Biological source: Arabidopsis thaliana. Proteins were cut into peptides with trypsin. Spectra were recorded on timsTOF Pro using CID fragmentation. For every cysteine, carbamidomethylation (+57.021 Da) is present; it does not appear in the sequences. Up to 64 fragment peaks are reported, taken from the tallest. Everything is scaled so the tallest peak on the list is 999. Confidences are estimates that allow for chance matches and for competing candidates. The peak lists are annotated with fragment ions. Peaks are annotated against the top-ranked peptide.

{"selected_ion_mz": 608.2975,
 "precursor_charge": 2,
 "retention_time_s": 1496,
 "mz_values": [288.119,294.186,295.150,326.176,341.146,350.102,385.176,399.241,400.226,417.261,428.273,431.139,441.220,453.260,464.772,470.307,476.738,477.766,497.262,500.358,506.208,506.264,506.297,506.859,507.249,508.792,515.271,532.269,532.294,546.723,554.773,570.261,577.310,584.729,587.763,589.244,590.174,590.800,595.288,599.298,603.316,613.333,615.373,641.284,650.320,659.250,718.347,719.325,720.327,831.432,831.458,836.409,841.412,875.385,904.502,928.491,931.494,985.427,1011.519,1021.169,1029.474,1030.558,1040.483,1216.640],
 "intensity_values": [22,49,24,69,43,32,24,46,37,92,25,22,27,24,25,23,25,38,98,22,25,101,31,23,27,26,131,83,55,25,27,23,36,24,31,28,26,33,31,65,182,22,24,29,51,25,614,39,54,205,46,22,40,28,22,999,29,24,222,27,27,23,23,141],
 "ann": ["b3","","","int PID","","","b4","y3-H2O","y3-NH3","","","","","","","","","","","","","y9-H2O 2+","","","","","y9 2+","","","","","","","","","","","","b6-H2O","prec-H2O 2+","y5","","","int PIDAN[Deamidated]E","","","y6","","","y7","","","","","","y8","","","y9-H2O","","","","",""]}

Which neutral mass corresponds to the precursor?
It is 1214.580 Da, since (m/z − 1.00728) × 2 gives that value.

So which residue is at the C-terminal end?
It is arginine (R).

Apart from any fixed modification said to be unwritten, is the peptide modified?
Yes. To report: deamidation on N8.

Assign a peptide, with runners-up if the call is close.
ADTPIDAN[Deamidated]EIR
Estimated probability: 98%

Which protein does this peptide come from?
T4O12.22 (Q9LQR7), residues 12 to 22 (not unique: other genes encoding it, 3).